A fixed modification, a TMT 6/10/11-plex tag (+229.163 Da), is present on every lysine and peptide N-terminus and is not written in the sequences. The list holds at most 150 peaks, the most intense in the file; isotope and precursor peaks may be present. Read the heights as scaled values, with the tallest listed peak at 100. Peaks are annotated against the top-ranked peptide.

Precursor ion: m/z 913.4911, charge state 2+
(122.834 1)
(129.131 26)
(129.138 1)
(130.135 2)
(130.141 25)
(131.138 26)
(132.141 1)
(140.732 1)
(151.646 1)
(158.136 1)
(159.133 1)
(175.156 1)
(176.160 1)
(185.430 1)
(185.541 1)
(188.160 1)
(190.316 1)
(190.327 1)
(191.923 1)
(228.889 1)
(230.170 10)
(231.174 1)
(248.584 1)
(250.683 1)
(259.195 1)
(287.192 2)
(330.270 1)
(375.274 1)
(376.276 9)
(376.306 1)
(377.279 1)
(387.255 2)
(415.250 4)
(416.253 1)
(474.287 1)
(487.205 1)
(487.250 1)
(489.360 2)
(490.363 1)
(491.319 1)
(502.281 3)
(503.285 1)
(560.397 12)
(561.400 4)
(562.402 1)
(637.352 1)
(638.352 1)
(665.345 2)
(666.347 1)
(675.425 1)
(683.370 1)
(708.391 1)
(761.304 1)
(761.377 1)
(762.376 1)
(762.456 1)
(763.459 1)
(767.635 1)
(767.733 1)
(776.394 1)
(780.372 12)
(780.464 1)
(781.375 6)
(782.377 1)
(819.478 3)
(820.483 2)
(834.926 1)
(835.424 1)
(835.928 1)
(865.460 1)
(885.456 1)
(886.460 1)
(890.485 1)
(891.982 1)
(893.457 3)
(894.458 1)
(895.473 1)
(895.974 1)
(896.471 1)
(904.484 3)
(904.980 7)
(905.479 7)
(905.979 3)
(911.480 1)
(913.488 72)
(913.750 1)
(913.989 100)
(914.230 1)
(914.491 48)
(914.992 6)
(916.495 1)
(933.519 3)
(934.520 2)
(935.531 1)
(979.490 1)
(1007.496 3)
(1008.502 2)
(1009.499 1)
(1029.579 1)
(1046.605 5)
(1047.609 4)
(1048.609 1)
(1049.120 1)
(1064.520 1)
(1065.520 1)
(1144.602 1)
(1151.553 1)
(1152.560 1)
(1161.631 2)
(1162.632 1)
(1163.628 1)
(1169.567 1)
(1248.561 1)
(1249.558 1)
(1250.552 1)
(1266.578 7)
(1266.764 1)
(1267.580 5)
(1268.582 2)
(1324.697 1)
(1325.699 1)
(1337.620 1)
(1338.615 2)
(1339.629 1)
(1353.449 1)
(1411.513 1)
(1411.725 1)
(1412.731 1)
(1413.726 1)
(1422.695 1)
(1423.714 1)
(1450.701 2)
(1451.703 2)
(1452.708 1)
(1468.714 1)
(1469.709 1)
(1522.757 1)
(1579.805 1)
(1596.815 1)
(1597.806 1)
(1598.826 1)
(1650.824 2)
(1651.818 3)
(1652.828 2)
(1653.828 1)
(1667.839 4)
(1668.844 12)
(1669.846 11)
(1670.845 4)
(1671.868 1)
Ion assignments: 129.131 reporter, 129.138 reporter, 130.135 reporter, 130.141 reporter, 131.138 reporter, 132.141 reporter 13C, 230.170 whole tag, 231.174 whole tag 13C, 259.195 a1, 287.192 b1, 376.276 y1, 377.279 y1 13C, 387.255 a2, 415.250 b2, 416.253 b2 13C, 474.287 a3, 489.360 y2, 490.363 y2 13C, 502.281 b3, 503.285 b3 13C, 560.397 y3, 561.400 y3 13C, 562.402 y3 13C2, 637.352 a4, 638.352 a4 13C, 665.345 b4, 666.347 b4 13C, 675.425 y4, 762.456 y5, 763.459 y5 13C, 780.372 b5, 781.375 b5 13C, 782.377 b5 13C2, 819.478 y6, 820.483 y6 13C, 865.460 a6, 893.457 b6, 894.458 b6 13C, 904.484 prec-H2O^2, 904.980 prec-NH3^2, 905.479 prec-NH3^2 13C, 905.979 prec-NH3^2 13C2, 913.488 prec^2, 913.989 prec^2 13C, 914.491 prec^2 13C2, 914.992 prec^2 13C3, 916.495 y7-NH3, 933.519 y7, 934.520 y7 13C, 935.531 y7 13C2, 1007.496 b7, 1008.502 b7 13C, 1009.499 b7 13C2, 1029.579 y8-NH3, 1046.605 y8, 1047.609 y8 13C, 1048.609 y8 13C2, 1064.520 b8, 1065.520 b8 13C, 1144.602 y9-NH3, 1151.553 b9, 1152.560 b9 13C, 1161.631 y9, 1162.632 y9 13C, 1163.628 y9 13C2, 1248.561 b10-H2O, 1249.558 b10-NH3, 1250.552 b10-NH3 13C, 1266.578 b10, 1267.580 b10 13C, 1268.582 b10 13C2, 1324.697 y10, 1325.699 y10 13C, 1337.620 b11, 1338.615 b11 13C, 1339.629 b11 13C2, 1411.725 y11, 1412.731 y11 13C, 1413.726 y11 13C2, 1450.701 b12, 1451.703 b12 13C, 1452.708 b12 13C2, 1522.757 y12-NH3
Top candidate: GQSYDLNGSDALK
Probability: 0.99
Chemical formula: C73[13C]8H130N18[15N]2O27
Monoisotopic mass: 1824.9623 Da
Mass error: +2.9 ppm
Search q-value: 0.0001
Order not shown by the fragments: none

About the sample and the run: organism=Lacticaseibacillus rhamnosus. Experimental condition: strain: BS-Pro-8 (KCTC 15876BP); material: bacterial vesicles (extracellular vesicles and cell-derived vesicles, pooled); method: TMT 6-plex, nano-LC C18, Orbitrap Exploris 480; tmt channels: extracellular vesicles and cell-derived vesicles. Cleavage enzyme: trypsin. Spectra were acquired by HCD fragmentation.